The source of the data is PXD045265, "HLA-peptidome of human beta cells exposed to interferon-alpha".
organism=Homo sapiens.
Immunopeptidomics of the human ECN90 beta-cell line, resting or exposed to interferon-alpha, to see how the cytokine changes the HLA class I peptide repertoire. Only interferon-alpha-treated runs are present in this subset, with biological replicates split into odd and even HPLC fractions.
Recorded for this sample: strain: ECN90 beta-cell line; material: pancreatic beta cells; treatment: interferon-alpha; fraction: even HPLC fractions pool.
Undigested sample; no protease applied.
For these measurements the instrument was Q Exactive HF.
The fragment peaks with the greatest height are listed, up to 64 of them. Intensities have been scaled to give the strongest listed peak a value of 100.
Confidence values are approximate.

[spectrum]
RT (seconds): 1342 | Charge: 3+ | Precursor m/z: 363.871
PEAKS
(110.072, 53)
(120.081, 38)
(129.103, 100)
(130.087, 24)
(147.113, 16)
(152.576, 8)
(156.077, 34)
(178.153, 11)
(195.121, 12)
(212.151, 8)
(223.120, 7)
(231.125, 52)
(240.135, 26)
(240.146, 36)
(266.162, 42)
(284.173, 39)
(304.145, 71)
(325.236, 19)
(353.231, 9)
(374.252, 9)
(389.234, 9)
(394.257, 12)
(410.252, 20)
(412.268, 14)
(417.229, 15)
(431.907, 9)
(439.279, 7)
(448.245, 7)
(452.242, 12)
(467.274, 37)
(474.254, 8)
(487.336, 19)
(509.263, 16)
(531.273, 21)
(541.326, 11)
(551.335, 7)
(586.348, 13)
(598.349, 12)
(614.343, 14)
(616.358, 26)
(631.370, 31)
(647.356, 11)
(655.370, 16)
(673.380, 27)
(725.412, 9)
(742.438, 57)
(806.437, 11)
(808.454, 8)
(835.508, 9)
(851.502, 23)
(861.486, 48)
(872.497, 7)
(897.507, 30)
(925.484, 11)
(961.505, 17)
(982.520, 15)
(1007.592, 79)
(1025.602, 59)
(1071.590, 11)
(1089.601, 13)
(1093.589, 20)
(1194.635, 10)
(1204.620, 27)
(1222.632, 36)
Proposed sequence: RM(+15.99)LGGFKHK, confident, 99%
Matched intensity: 50%; Bonds covered: 7 of 8; Taxon: Homo sapiens; Neutral mass: 1088.591 Da; Residues the ladder does not order: R1-M2
Fragment ions: 110.07 (immonium H); 120.08 (immonium F); 129.10 (y1-H2O+); 130.09 (y1-NH3+); 147.11 (y1+); 152.58 (b2++); 240.15 (b2-CH4SO+); 266.16 (y2-H2O+); 284.17 (y2+); 304.15 (b2+); 353.23 (b3-CH4SO+); 389.23 (a3+); 394.26 (y3-H2O+); 410.25 (b4-CH4SO+); 412.27 (y3+); 417.23 (b3+); 467.27 (b5-CH4SO+); 474.25 (b4+); 531.27 (b5+); 541.33 (y4-H2O+); 614.34 (b6-CH4SO+); 616.36 (y5+); 673.38 (y6+); 742.44 (b7-CH4SO+); 806.44 (b7+); 925.48 (b8-H2O+); 1089.60 (p+)